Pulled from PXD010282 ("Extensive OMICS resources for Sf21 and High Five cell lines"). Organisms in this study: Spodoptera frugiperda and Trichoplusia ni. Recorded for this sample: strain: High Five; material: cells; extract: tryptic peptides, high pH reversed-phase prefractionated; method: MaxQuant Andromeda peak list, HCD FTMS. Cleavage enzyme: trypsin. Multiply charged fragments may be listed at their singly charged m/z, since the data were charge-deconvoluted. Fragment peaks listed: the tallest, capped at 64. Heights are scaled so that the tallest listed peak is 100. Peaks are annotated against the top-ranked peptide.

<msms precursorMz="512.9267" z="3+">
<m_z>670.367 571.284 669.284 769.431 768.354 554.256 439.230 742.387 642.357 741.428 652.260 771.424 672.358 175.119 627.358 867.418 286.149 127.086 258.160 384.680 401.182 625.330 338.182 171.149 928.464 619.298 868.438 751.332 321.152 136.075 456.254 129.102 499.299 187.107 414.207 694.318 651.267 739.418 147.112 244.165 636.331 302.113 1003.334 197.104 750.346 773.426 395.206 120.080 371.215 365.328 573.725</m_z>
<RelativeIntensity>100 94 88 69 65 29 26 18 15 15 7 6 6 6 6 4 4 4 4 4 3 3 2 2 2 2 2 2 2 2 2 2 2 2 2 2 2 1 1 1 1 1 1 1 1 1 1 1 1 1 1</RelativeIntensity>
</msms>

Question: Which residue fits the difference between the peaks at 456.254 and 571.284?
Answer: The step is 115.030; aspartate (D) has residue mass 115.027 and matches it.

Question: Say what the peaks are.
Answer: y1 at 175.119; y2 at 338.182; y3 at 439.230; y4 at 554.256; y5 at 669.284; y6 at 768.354; y6++ at 384.680; y7 at 867.418; b4 at 456.254; b5 at 571.284; b5++ at 286.149; y2-NH3 at 321.152; y5-H2O at 651.267; y5-NH3 at 652.260; y6-H2O at 750.346; y6-NH3 at 751.332; b2-NH3 at 197.104; imm. Y at 136.075

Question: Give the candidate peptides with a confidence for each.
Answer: GRLEDVVVN[+0.9840]DTYR - 99%

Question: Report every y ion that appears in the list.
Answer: y1, y2, y3, y4, y5, y6 and y7.

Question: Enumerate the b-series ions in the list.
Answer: b4 and b5.

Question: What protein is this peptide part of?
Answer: Glucosamine 6-phosphate N-acetyltransferase (SFRICE_004521, A0A2H1W7I6, Spodoptera frugiperda), residues 127 to 139; the same sequence is also encoded elsewhere (other genes: 2).